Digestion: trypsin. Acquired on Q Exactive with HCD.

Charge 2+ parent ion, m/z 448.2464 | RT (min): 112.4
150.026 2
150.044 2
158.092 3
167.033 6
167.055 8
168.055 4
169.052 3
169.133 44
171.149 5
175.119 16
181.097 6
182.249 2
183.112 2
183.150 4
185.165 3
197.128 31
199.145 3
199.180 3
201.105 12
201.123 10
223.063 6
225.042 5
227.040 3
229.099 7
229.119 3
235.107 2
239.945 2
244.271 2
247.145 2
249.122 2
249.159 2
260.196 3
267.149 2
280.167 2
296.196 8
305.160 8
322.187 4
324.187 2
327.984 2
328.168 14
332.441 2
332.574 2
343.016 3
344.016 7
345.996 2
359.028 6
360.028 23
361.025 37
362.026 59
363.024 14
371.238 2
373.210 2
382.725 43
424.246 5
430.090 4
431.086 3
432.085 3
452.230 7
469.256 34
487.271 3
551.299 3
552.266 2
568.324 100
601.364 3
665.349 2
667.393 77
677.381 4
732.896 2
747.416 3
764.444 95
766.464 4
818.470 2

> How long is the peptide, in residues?
Residue count: 7.

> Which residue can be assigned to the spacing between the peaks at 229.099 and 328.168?
Observed difference: 99.069. Matching residue: valine (V). Residue mass: 99.068.

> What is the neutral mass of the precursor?
It comes to 894.478 Da, via (m/z − 1.00728) × 2.

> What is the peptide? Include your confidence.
{"MPVVFFR": 0.99}

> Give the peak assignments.
y1 (175.119), y2 (322.187), y3 (469.256), y4 (568.324), y5 (667.393), y6 (764.444), y6 2+ (382.725), b2 (229.099), b3 (328.168), y1-NH3 (158.092), y2-NH3 (305.160), y3-NH3 (452.230), y4-NH3 (551.299), y6-NH3 (747.416), a2 (201.105), internal PV-CO (169.133), internal VV-CO (171.149), internal PV (197.128), internal VV (199.145), internal VF (247.145), internal PVV (296.196)

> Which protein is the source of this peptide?
Peptide maturation (pmbA, O67719), residues 224 to 230.

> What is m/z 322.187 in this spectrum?
The ion at m/z 322.187 is y2, corresponding to the last 2 residues (FR), charge 1+.

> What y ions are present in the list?
y1, y2, y3, y4, y5 and y6.